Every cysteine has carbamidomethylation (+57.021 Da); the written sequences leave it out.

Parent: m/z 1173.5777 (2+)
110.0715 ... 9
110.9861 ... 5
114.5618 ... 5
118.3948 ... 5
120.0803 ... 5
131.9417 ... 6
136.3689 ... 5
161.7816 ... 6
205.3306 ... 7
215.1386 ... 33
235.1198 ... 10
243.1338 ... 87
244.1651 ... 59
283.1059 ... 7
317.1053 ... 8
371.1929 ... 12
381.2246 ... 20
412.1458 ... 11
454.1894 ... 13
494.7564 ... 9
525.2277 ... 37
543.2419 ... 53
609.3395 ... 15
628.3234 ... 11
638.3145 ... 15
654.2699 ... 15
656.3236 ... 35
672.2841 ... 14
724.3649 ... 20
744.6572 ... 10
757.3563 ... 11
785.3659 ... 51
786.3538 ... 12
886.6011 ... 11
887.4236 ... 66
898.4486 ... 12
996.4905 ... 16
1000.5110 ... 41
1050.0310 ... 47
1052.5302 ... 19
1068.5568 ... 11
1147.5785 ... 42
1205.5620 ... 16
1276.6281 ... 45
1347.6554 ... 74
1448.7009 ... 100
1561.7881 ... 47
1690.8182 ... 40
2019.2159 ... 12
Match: IEIGDGAELTAEFLYDEVHPK (firm, 99%)
PTMs: none; Molecular formula: C106H160N24O36; Precursor error: -0.8 ppm; Bonds covered: 13 of 20; From protein: Twinfilin-2 (TWF2, Q6IBS0); Position in protein: 295-315; Protein's organism: Homo sapiens; Order not shown by the fragments: I1-E2, I3-A7, E17-V18, P20-K21
Peak annotations: 110.0715 imm(H); 120.0803 imm(F); 215.1386 a2; 235.1198 internal-HP; 243.1338 b2; 244.1651 y2; 371.1929 internal-GAEL; 381.2246 y3; 609.3395 y5; 638.3145 b7-H2O; 656.3236 b7; 724.3649 y6; 785.3659 b8; 887.4236 y7; 898.4486 b9; 1000.5110 y8; 1147.5785 y9; 1276.6281 y10; 1347.6554 y11; 1448.7009 y12; 1561.7881 y13; 1690.8182 y14

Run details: The sample was taken from Homo sapiens. Peptides were generated by digestion with trypsin. How were the ions fragmented? By HCD.